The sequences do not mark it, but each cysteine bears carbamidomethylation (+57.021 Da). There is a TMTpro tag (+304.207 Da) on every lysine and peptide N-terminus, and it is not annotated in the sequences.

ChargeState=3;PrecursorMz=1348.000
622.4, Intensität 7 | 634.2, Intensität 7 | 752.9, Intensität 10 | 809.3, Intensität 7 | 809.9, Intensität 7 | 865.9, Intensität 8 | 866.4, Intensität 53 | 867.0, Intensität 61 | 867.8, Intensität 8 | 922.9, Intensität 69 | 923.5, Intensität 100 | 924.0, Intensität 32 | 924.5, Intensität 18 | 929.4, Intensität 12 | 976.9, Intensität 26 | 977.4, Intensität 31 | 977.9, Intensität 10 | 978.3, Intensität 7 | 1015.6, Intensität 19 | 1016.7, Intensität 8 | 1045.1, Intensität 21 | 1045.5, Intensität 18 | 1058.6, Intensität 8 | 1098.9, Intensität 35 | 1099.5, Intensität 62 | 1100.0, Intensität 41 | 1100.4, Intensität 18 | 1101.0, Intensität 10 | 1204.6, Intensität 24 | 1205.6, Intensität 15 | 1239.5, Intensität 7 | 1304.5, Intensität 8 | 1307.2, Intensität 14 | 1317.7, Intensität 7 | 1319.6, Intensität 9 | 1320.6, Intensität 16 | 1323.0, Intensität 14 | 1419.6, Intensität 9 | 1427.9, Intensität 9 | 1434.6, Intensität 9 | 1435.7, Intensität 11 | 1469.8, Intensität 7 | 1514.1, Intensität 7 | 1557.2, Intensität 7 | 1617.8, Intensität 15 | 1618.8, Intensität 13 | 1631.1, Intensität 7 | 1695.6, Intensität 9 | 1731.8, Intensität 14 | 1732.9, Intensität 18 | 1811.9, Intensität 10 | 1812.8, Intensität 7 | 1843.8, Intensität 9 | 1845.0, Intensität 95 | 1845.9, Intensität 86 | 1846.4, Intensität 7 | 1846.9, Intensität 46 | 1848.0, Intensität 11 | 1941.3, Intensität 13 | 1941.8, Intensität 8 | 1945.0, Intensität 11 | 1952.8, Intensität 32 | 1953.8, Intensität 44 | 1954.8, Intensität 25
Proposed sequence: DYKPTCMLNIPFPCNFDDFQ[Deamidated]FCGNK (confidence 35%); else DYKPTCMLN[Deamidated]IPFPCNFDDFQFCGNK (confidence 30%); else DYKPTCMLNIPFPCN[Deamidated]FDDFQFCGNK (confidence 15%); else DYKPTCMLNIPFPCNFDDFQFCGNK with an M+1 precursor (confidence 10%)
From protein: ADAM metallopeptidase domain 7 (ADAM7, A0A5K1VF20)
Protein's organism: Macaca mulatta
Fragment assignments for the first candidate:
y3 +GNK 622.4
y6 +Q[Deamidated]FC 1058.6
y7 +F 1205.6
y8 +D 1320.6
y9 +D 1435.7
y13 1953.8
y13++ 977.4
y15++ +PF 1099.5
y22++ 1514.1
y24++ +YK 1811.9
b3 +DYK 1015.6
b7++ 752.9
b8 +L 1617.8
b8++ 809.3
b9 +N 1731.8
b9++ 866.4
b10 +I 1845.0
b10++ 923.5
b12++ +PF 1045.1
b18++ 1419.6
b20++ +FQ[Deamidated] 1557.2
b3 13C 1016.7
b8 13C 1618.8
b9 13C 1732.9
b10 13C 1845.9
y13 13C 1954.8

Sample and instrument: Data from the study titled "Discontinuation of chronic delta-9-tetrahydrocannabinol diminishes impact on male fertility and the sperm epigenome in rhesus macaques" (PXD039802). Sample source (organism): Macaca mulatta. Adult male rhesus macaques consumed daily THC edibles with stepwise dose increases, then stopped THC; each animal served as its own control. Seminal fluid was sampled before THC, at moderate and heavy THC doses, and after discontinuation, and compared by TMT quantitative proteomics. Experimental condition: run type: fraction series; material: seminal fluid; mixed conditions: pre-THC, moderate THC, heavy THC and post-discontinuation samples plus pooled reference. Digestion enzyme: trypsin. The peptides were measured on Orbitrap Fusion. MS2 resolution: low (0.5 m/z tolerance).